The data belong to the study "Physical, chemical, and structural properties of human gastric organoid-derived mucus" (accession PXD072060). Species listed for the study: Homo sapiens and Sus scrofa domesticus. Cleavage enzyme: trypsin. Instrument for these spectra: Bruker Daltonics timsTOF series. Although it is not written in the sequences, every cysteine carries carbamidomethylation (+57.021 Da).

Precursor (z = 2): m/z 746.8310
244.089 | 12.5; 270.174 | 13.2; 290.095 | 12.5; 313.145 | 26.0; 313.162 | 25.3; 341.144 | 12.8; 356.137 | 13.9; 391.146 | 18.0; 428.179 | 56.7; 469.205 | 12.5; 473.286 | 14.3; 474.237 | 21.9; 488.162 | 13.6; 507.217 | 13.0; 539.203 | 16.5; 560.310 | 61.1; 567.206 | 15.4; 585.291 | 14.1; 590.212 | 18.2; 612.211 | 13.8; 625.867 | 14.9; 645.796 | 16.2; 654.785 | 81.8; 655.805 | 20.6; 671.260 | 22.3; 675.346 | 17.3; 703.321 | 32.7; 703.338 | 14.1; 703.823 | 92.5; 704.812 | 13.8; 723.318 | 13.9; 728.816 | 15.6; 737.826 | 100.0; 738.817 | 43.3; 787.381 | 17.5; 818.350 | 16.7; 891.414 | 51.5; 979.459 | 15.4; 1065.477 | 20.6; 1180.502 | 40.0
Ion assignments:
y4 473.29
y5 560.31
y6 675.35
y8 891.41
y10 1065.48
y11 1180.50
y12(2+) 654.79
y13(2+) 703.32
b3 313.15
b4 428.18
b7-18 671.26
precursor-18(2+) 737.83
int(DSS) 290.10
int(PQD) 341.14
int(SSSE) 391.15
Candidate sequences:
1. SPQDSSSEDSGQLR [0.99]
PTMs: none
Monoisotopic mass: 1491.6437 Da
Precursor error: +2.5 ppm
Share of listed intensity explained: 53%
Cleavages seen: 8 of 13
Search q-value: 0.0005
Taxon: Homo sapiens